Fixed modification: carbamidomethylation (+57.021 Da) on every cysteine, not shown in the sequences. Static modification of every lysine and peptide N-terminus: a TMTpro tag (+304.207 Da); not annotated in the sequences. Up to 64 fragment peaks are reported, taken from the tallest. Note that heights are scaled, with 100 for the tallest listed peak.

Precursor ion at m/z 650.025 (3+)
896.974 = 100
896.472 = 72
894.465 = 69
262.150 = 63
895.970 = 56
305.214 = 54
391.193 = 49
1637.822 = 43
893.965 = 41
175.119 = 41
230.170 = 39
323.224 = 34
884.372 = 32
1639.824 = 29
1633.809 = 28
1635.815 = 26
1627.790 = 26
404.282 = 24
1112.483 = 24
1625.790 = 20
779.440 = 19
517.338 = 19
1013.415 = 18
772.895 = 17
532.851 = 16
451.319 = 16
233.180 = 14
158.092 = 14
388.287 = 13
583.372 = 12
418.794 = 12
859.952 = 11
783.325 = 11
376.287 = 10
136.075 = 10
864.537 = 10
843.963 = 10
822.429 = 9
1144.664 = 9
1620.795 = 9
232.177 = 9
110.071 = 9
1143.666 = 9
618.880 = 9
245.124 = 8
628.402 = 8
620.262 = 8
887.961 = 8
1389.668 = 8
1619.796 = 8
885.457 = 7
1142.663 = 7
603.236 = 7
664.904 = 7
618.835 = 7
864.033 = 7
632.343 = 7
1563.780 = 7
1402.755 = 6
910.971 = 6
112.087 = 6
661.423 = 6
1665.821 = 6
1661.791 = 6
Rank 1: VKVETYNDESR
Certainty: high
Elemental formula: C72[13C]14H140N18[15N]4O28
Matched intensity: 37%
Backbone bonds with an ion: 9 of 10
Labelled peaks: y(1) 175.119, y(2) 262.150, y(3) 391.193, y(5) 620.262, y(6) 783.325, y(7) 884.372, y(8) 1013.415, y(9) 1112.483, y(10)(2+) 772.895, b(1) 404.282, b(2)(2+) 418.794, b(4)(2+) 532.851, b(5)(2+) 583.372, b(6)(2+) 664.904, b(8)(2+) 779.440, b(9)(2+) 843.963, y(1)-NH3 158.092, y(2)-NH3 245.124, y(5)-NH3 603.236, a(1) 376.287, int(KVE) 661.423, imm(R-NH3) 112.087, imm(Y) 136.075, tag ion 305.214

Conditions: Species sampled: Homo sapiens. Protease: trypsin. Spectra were recorded on Orbitrap Exploris 480 using HCD fragmentation.